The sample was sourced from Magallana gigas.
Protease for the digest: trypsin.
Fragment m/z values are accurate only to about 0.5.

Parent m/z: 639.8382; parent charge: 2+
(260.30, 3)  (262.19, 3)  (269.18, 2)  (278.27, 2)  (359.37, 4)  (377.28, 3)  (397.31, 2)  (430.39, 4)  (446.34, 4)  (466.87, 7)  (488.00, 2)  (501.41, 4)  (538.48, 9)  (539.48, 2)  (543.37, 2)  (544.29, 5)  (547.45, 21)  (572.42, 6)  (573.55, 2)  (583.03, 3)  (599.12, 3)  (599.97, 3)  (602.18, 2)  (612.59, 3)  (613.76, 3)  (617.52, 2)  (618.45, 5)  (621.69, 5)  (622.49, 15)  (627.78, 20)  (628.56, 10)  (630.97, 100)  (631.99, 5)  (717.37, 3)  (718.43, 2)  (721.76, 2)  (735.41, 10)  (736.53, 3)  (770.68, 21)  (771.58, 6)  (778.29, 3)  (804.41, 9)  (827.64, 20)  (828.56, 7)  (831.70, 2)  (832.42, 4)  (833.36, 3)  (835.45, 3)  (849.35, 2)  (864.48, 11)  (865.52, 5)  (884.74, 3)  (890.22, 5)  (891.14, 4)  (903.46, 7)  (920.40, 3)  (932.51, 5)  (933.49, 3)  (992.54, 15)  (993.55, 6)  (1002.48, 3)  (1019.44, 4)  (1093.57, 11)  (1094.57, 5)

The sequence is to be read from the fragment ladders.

Precursor m/z 639.8382, charge 2+, neutral mass 1277.662 Da.

Here is the y series, read from the C-terminus and starting from water plus a proton (19.018):
y2 260.30: +241.28 = possibly K/Q + L/I
y3 359.37: +99.07 = V
y4 430.39: +71.02 = A
y5 501.41: +71.02 = A
y6 572.42: +71.01 = A
y7 735.41: +162.99 = Y
y8 864.48: +129.07 = E
y9 992.54: +128.06 = K/Q
y10 1093.57: +101.03 = T
Delta mass, final y ion to intact peptide (MH+): 185.10 = possibly A + N, or G + K/Q

b series (read from the N-terminus; start 1.007, a proton):
b? 544.29: +543.28 = a gap that this step does not resolve
b? 778.29: +234.00 = possibly A + Y, or F + S, or H + P, or M(+15.99) + S
b? 849.35: +71.06 = A
b? 920.40: +71.05 = A
b? 1019.44: +99.04 = V
Taking water and the last b ion from MH+ leaves 241.22 = possibly K/Q + L/I

Sequence with mass gaps: (185.10 Da)T(K/Q)EYAAAV(241.28 Da).

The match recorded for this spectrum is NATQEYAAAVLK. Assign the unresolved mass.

NA accounts for the 185.10 gap (calc. 185.080).
LK accounts for the 241.28 gap (calc. 241.179).
The peptide's calculated mass is 1277.662 Da.

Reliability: confident
Fragment assignments: parent-H2O++ = 630.97, y_10++ = 547.45, y_9 = 992.54, y_10 = 1093.57, y_8 = 864.48, y_7 = 735.41, y_10-H2O++ = 538.48, b_9-NH3 = 903.46, y_6 = 572.42, y_9 isotope = 993.55, y_8 isotope = 865.52, y_10 isotope = 1094.57, b_5 = 544.29, y_5 = 501.41, y_4 = 430.39, y_3 = 359.37, b_10 = 1019.44, b_8-NH3 = 832.42, b_10-NH3 = 1002.48, y_2 = 260.30, y_7 isotope = 736.53, b_9 = 920.40, b_7 = 778.29, y_6 isotope = 573.55, b_3-H2O = 269.18, b_8 = 849.35